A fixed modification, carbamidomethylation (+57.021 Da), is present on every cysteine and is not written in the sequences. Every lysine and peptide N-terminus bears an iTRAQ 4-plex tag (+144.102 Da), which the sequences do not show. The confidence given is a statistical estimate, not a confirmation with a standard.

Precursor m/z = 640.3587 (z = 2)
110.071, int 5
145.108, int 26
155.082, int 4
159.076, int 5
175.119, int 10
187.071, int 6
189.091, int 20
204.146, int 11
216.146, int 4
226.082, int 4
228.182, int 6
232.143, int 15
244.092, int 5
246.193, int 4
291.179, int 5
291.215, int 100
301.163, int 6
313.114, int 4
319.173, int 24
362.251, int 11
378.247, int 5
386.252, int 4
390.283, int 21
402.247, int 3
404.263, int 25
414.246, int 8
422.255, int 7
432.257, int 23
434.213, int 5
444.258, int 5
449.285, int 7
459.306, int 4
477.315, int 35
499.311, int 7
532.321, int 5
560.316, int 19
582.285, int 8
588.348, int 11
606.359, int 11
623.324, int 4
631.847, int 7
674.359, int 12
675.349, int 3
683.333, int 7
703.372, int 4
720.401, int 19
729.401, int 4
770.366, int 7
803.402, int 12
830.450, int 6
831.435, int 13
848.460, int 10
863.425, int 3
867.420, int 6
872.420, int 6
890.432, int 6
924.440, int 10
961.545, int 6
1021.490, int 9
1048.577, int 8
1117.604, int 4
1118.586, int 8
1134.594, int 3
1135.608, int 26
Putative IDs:
* SSLQNESVK (confidence 0.99)
Theoretical neutral mass: 1278.7023 Da; Bonds covered: 8 of 8; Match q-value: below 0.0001; Organism: Mus musculus
Peak identities: intact tag 145.108 | a1 204.146 | int NE-18 226.082 | b1 232.143 | int NE 244.092 | a2 291.179 | y1 291.215 | b2-18 301.163 | b2 319.173 | y2 390.283 | a3 404.263 | b3-18 414.246 | b3 432.257 | y3-18 459.306 | y3 477.315 | a4 532.321 | b4 560.316 | y4-18 588.348 | y4 606.359 | prec-17(2+) 631.847 | b5 674.359 | y5-17 703.372 | y5 720.401 | b6 803.402 | y6-18 830.450 | y6-17 831.435 | y6 848.460 | b7-18 872.420 | b7 890.432 | y7 961.545 | y8 1048.577

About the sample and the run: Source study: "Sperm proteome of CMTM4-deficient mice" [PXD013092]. Biological source: Mus musculus. Recorded for this sample: material: sperm; itraq mix: Cmtm4 knockout and wild type. The digestion used trypsin. Mass spectrometer: Q Exactive.